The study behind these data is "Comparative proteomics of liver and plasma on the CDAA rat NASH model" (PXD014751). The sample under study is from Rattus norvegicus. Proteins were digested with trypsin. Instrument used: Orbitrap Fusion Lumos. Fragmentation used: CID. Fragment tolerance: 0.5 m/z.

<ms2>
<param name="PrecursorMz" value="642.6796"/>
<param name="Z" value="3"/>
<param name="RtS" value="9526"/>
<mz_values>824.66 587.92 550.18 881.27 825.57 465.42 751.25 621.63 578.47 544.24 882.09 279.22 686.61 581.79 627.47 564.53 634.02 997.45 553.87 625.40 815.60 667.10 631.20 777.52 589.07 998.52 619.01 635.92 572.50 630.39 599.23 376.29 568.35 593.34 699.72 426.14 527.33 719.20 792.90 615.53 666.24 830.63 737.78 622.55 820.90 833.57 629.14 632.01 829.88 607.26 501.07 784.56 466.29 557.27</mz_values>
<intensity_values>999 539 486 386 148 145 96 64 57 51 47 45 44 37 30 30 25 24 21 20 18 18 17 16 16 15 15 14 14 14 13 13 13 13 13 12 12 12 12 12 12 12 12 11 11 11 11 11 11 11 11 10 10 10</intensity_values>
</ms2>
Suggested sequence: (+229.16)-LK(+229.16)TQPTDEEM(+15.99)LF (99%)
PTMs: a TMT 6/10/11-plex tag on the N-terminus, a TMT 6/10/11-plex tag on K2 and oxidation on M10
Elemental formula: C80[13C]8H142N16[15N]2O27S
Calculated mass: 1925.0222 Da
Matched intensity: 48%
Bonds covered: 6 of 11
Protein: Acyl-CoA-binding protein (Dbi, P11030)
Protein's organism: Rattus norvegicus
Neutral mass: 1925.017 Da
Peak labels:
- 279.22: y2
- 465.42: b4^2
- 564.53: b6^2
- 686.61: b8^2
- 751.25: b9^2
- 824.66: b10^2
- 881.27: b11^2
- 997.45: y8
- 998.52: y8 iso1